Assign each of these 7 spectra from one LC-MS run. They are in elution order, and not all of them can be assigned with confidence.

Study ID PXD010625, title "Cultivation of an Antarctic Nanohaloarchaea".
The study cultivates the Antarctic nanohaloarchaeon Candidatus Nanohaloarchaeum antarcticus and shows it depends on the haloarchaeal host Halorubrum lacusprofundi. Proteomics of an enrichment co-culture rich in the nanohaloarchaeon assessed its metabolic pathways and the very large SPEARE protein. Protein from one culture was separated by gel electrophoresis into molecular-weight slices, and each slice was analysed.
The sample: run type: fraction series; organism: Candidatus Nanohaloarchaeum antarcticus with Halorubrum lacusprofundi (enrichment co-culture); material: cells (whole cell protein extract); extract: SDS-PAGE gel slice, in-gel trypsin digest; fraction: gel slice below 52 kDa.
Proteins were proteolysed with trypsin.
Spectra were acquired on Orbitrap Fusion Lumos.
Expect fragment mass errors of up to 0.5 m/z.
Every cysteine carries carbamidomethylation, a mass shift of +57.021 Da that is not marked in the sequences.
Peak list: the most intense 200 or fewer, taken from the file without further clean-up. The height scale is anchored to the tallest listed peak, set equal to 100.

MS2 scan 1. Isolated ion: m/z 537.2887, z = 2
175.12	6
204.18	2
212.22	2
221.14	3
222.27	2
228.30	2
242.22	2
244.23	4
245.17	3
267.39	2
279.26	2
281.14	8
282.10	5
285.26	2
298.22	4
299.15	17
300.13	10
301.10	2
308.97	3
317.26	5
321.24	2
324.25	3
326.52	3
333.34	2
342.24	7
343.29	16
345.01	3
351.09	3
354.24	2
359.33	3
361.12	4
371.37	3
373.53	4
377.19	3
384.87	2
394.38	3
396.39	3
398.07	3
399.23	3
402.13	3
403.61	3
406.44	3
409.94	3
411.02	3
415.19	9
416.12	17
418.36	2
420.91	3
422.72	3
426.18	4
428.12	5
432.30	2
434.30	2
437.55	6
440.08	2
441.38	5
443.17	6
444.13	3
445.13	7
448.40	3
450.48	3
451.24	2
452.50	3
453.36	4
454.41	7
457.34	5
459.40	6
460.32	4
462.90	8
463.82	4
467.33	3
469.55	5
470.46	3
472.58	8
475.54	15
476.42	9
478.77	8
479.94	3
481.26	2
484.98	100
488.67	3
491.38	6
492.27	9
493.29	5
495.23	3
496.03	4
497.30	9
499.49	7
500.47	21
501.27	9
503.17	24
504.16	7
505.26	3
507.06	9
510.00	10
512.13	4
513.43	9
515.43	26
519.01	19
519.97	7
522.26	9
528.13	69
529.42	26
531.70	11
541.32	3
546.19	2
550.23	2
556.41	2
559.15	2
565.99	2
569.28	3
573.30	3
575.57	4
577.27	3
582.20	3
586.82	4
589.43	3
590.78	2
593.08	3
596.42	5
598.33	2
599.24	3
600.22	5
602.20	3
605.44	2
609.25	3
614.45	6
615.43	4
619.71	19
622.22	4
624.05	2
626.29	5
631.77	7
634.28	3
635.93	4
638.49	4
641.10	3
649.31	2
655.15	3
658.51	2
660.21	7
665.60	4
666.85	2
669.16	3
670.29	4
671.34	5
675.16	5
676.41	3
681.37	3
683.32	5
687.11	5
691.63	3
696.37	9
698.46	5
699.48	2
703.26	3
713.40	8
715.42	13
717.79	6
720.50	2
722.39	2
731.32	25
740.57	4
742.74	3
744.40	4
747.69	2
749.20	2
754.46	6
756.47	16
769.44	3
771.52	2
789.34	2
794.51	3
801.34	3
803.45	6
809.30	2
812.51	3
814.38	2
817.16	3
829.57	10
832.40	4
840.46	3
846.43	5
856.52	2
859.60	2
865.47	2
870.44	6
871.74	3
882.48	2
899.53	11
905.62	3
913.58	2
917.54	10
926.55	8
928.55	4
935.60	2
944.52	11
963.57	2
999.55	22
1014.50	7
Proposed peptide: RADAVTTPSR [0.95]
Intensity explained: 16%
Precursor neutral mass: 1072.563 Da
Residues whose order the peaks leave open: A4-V5
What each peak is: b2 228.30, y5(2+) 281.14, b3 343.29, y3 359.33, b5 513.43, precursor-H2O(2+) 528.13, b6-H2O 596.42, b6 614.45, b7-NH3 698.46, b7-NH3 isotope 699.48, b7 715.42, y7 731.32, b8-H2O 794.51, b8 812.51, b9-NH3 882.48, b9 899.53, y9 917.54

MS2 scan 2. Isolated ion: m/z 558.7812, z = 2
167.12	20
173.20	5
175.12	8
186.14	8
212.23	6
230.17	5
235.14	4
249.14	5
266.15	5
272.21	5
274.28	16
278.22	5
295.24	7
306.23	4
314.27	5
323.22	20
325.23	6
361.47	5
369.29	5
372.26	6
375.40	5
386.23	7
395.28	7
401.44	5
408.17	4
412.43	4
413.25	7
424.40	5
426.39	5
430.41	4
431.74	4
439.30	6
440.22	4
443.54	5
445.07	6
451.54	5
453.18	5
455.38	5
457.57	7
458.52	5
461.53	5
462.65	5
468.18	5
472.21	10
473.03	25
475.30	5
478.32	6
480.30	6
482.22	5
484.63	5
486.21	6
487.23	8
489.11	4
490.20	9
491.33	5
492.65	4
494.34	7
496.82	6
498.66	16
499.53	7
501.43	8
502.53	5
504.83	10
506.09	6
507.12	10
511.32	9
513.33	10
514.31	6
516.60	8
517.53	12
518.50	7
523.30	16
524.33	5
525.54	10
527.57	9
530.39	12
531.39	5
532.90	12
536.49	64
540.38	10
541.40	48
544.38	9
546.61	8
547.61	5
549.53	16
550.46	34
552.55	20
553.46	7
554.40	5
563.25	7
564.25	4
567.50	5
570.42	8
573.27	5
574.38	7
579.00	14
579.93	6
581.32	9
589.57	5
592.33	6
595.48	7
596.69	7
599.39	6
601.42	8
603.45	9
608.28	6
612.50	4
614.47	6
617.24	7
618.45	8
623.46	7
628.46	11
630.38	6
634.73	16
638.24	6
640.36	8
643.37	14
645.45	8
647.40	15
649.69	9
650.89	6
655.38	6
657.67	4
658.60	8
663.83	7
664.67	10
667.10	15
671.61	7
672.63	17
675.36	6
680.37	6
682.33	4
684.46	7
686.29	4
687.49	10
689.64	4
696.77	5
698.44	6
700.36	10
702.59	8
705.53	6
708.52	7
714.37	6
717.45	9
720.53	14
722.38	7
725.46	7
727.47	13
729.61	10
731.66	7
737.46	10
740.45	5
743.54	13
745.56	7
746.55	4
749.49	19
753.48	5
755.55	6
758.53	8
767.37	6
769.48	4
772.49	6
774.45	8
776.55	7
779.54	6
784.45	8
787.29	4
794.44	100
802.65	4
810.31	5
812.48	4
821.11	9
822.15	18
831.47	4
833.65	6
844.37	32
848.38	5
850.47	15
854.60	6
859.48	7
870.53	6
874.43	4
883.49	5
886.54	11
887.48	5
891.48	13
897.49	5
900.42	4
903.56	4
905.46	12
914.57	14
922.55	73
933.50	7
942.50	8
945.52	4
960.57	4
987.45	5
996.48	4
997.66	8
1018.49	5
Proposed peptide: not identified
Precursor neutral mass: 1115.548 Da

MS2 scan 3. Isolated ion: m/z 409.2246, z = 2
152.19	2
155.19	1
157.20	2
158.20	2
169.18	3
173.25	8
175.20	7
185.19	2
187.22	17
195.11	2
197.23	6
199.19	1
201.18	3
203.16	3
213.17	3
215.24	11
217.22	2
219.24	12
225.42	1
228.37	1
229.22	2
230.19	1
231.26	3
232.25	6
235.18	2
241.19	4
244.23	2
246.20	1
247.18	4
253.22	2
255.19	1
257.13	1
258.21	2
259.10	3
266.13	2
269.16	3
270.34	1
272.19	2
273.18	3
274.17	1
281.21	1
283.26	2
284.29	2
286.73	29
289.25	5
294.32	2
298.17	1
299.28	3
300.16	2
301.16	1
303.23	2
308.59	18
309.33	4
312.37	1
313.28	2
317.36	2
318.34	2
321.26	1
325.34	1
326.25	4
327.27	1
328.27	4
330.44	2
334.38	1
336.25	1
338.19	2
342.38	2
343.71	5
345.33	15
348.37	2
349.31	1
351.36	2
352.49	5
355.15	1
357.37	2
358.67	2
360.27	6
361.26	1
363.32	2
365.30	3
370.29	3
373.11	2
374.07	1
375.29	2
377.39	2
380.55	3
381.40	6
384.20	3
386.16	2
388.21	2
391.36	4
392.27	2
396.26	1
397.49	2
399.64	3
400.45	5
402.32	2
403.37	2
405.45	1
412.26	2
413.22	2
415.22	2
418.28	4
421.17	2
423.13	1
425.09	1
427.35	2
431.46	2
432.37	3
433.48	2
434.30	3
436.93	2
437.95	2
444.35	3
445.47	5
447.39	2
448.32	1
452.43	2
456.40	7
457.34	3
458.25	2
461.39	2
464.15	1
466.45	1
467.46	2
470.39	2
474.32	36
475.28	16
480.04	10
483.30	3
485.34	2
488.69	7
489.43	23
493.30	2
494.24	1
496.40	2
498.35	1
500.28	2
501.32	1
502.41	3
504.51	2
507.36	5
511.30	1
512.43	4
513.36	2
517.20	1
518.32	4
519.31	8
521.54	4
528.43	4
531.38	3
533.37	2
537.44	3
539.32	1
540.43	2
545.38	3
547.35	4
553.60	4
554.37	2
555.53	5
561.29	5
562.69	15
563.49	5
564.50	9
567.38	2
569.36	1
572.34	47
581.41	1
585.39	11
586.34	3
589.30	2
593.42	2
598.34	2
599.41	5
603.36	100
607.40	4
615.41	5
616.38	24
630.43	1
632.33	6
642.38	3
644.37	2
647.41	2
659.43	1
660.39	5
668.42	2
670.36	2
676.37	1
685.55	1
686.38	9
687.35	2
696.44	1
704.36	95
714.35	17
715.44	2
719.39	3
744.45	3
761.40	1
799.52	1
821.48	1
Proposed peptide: LTEELGR [0.95]
Intensity explained: 33%
Precursor neutral mass: 816.435 Da
Residues whose order the peaks leave open: none
What each peak is: y1-H2O 157.20, y1 175.20, a2 187.22, b2-H2O 197.23, b2 215.24, y2 232.25, b3-H2O 326.25, y3-NH3 328.27, y3 345.33, y4 474.32, y5-H2O 585.39, y5 603.36, y6-H2O 686.38, y6-H2O isotope 687.35, y6 704.36

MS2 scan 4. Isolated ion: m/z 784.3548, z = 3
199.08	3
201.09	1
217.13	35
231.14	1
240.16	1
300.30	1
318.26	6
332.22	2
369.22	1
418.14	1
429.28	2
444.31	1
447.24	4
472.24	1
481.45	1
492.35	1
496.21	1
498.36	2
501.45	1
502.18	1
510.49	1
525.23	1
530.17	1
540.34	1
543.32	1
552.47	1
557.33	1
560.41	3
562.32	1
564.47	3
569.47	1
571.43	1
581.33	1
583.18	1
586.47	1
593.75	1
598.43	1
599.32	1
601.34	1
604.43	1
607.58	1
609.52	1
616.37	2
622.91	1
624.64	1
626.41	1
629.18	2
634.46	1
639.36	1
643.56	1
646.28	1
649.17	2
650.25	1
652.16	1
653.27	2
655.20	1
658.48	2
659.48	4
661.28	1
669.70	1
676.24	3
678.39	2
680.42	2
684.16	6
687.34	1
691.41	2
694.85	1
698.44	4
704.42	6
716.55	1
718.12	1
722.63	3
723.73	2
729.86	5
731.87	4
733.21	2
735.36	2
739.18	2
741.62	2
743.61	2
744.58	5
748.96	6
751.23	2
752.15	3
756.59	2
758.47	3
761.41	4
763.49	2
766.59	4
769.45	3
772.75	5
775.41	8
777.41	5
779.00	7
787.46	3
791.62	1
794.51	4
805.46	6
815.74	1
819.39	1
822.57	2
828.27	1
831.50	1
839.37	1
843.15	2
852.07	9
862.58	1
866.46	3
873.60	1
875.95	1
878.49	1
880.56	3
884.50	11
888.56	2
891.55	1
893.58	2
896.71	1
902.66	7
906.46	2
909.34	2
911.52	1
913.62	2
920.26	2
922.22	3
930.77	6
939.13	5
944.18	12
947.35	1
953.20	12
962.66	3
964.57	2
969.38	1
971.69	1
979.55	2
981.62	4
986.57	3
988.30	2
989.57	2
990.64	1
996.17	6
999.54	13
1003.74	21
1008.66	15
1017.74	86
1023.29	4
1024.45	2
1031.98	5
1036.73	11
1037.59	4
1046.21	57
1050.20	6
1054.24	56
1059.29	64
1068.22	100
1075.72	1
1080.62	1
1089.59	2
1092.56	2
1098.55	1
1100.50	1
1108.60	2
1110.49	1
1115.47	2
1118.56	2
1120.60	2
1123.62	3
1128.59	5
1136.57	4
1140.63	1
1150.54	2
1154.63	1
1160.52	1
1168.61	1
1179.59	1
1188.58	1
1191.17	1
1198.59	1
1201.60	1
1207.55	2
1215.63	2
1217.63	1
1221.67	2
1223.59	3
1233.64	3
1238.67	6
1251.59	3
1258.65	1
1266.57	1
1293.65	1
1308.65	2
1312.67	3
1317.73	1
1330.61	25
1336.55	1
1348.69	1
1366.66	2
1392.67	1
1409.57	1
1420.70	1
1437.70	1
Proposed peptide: ELVRAEADDESDTRDTTETPT [0.99]
Intensity explained: 52%
Precursor neutral mass: 2350.043 Da
Residues whose order the peaks leave open: E1-E6, T13-R14, P20-T21
What each peak is: y2 217.13, y3 318.26, y4 447.24, b6-H2O 680.42, b6 698.44, b7 769.45, b14(2+) 794.51, b15(2+) 852.07, b8-H2O 866.46, b8 884.50, b17-H2O(2+) 944.18, b17(2+) 953.20, b9 999.54, b18-H2O(2+) 1008.66, b18(2+) 1017.74, y19-H2O(2+) 1046.21, b19-H2O(2+) 1059.29, b19(2+) 1068.22, b10 1128.59, y10 1136.57, y11 1223.59, b12 1330.61

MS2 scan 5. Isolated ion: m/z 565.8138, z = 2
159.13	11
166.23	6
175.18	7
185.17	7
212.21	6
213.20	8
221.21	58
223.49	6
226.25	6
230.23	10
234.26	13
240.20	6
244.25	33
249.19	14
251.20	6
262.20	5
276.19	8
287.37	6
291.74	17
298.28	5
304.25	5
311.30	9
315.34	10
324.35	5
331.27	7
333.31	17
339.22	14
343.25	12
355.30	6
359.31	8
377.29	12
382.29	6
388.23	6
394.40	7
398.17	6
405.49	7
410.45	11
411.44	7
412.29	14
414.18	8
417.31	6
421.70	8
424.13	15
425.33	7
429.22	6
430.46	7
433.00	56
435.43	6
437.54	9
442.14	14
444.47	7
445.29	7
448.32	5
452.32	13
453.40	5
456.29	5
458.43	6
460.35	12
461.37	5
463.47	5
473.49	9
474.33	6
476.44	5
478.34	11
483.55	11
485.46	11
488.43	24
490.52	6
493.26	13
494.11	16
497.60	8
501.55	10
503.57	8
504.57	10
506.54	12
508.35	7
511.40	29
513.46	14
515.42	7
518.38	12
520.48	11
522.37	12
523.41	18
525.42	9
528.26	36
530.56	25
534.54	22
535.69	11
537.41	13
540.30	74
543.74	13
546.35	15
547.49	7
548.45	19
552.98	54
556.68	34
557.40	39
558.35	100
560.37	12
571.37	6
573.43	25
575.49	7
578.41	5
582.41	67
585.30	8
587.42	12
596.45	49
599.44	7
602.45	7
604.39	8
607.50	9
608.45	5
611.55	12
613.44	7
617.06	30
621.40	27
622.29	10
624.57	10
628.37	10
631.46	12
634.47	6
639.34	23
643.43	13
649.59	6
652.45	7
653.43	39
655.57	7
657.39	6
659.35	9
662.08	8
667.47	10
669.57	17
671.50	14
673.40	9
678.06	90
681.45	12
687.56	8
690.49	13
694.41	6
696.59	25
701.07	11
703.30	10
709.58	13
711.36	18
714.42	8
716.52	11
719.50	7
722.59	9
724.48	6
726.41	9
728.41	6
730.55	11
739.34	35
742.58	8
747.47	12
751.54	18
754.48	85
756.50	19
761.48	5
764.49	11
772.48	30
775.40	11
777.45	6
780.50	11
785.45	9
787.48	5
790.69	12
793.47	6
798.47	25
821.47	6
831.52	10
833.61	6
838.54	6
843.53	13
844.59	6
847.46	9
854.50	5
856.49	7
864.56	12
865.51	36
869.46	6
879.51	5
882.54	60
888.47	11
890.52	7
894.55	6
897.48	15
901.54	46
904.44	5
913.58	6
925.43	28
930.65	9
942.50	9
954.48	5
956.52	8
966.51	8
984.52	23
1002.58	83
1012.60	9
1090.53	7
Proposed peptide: KTETIPQWK [0.95]
Intensity explained: 16%
Precursor neutral mass: 1129.613 Da
Residues whose order the peaks leave open: P6-Q7
What each peak is: immonium W 159.13, b2-H2O 212.21, b2-NH3 213.20, b2 230.23, a3 331.27, y2 333.31, b3 359.31, b4 460.35, precursor-H2O(2+) 556.68, y4 558.35, b5 573.43, b6-H2O 652.45, y5 671.50, y6 772.48, b7-H2O 780.50, b7 798.47, y7 901.54, b8-H2O 966.51, b8 984.52, y8 1002.58

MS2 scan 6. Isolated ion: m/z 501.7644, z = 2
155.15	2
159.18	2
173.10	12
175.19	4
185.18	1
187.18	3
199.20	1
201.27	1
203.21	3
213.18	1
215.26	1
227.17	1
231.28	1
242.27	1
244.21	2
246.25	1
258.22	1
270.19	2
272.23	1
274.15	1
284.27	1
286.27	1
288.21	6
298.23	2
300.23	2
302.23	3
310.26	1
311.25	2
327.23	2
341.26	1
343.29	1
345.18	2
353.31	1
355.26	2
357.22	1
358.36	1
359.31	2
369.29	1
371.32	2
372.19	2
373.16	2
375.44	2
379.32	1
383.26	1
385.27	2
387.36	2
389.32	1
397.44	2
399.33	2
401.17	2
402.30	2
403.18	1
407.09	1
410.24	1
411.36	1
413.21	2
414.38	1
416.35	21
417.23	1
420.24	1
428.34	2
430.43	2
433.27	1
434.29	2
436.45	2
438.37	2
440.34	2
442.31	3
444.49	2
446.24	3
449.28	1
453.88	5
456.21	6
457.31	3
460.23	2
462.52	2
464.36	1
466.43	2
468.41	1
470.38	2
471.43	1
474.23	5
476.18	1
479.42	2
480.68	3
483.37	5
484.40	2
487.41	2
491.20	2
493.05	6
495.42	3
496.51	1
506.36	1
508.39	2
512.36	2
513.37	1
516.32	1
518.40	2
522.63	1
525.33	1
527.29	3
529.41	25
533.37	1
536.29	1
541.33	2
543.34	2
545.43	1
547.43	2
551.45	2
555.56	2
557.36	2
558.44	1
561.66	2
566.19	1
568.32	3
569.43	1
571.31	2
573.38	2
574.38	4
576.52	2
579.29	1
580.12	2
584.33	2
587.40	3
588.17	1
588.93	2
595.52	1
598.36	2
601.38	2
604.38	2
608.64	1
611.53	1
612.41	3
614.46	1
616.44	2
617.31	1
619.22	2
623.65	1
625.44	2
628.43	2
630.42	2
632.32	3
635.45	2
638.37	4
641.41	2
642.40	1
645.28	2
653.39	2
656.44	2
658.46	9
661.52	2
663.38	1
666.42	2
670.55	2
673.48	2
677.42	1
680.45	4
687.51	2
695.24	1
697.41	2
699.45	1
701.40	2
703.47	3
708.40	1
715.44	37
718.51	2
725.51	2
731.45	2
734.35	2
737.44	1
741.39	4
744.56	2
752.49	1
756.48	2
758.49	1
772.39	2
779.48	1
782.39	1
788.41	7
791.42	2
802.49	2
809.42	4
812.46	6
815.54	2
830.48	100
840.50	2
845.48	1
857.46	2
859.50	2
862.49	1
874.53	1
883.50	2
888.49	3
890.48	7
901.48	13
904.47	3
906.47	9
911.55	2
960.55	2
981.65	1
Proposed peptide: DADAALTGLR [0.85]
Intensity explained: 20%
Precursor neutral mass: 1001.514 Da
Residues whose order the peaks leave open: D1-A2, A5-L6
What each peak is: a2 159.18, y1 175.19, b2 187.18, y2 288.21, b3 302.23, b4-H2O 355.26, b4 373.16, a5 416.35, y4-H2O 428.34, a6 529.41, b6 557.36, b7 658.46, b8-H2O 697.41, b8 715.44

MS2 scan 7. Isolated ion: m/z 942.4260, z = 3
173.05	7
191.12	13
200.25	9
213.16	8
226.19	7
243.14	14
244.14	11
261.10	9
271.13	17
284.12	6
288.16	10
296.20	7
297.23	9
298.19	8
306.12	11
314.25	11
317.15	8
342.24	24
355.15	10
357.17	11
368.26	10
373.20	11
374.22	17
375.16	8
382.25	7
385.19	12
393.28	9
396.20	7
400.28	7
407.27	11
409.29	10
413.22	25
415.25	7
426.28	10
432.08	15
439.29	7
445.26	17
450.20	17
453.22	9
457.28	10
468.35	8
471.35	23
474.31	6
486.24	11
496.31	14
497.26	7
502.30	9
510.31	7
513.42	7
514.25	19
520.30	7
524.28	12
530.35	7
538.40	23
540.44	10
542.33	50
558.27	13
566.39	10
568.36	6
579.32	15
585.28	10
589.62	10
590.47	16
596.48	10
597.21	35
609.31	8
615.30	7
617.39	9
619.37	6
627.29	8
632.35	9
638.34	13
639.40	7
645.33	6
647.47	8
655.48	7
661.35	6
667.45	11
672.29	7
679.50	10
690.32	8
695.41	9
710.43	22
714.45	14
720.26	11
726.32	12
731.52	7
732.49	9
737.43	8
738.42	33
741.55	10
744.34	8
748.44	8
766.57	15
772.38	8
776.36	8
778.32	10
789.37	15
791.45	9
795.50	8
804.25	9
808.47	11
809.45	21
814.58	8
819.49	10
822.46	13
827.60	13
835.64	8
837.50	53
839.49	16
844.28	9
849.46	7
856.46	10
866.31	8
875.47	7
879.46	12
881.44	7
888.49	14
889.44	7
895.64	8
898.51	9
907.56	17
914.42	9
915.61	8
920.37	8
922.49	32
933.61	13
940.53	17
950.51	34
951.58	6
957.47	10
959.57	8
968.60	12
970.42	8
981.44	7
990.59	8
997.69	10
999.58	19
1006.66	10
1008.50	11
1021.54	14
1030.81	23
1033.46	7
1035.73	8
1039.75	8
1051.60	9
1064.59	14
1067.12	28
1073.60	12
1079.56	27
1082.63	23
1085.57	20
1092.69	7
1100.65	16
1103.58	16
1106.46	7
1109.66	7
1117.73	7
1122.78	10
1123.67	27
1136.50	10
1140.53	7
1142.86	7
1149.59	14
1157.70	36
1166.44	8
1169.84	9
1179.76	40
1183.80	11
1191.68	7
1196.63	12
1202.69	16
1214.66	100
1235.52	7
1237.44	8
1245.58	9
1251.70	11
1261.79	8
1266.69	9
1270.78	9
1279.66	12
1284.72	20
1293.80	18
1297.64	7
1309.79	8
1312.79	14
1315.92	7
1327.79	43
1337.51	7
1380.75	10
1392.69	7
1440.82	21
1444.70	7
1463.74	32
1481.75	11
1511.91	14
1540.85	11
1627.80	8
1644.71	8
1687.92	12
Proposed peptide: AAGAAAEPVVLEGDETYVLENEFGSDGD [0.99]
Intensity explained: 22%
Precursor neutral mass: 2824.256 Da
Residues whose order the peaks leave open: A1-A4, P8-V9, G13-D14, V18-N21, G27-D28
What each peak is: y2-H2O 173.05, y2 191.12, b4 271.13, y3-H2O 288.16, y3 306.12, a5 314.25, b5 342.24, y4 393.28, b6 413.22, y5 450.20, b7-H2O 524.28, b7 542.33, y6 597.21, a9 710.43, y7 726.32, b9 738.42, b16(2+) 741.55, b10-H2O 819.49, b10 837.50, b11 950.51, b11 isotope 951.58, b12 1079.56, b23-H2O(2+) 1179.76, b14 1251.70, b15 1380.75, b16-H2O 1463.74, b16 1481.75, b17 1644.71